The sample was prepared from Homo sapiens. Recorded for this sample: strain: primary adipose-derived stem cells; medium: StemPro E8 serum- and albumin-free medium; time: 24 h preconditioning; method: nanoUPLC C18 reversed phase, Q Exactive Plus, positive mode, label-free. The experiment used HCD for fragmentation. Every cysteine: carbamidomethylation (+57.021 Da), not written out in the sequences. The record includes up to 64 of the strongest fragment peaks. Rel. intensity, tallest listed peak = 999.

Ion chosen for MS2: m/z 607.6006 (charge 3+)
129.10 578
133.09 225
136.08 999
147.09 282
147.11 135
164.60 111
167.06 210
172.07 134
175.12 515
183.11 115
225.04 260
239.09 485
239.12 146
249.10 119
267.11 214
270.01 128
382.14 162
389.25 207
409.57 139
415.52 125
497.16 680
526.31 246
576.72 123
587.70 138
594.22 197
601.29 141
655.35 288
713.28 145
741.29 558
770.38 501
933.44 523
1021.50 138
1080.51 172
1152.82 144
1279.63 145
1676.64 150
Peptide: HEDDPFFYDEHTLR (prob. 0.99)
Mods: none
Formula: C82H109N21O27
Monoisotopic mass: 1819.7802 Da
Intensity explained: 59%
Neutral mass: 1819.780 Da
Residues the ladder does not order: H1-E2, T12-L13
Marked peaks:
ion	m/z
y1	175.12
y3	389.25
y4	526.31
y5	655.35
y6	770.38
y7	933.44
y8	1080.51
b2	267.11
b3	382.14
b4	497.16
b5	594.22
b6	741.29
b2-H2O	249.10
a2	239.12
a6	713.28
imm(Y)	136.08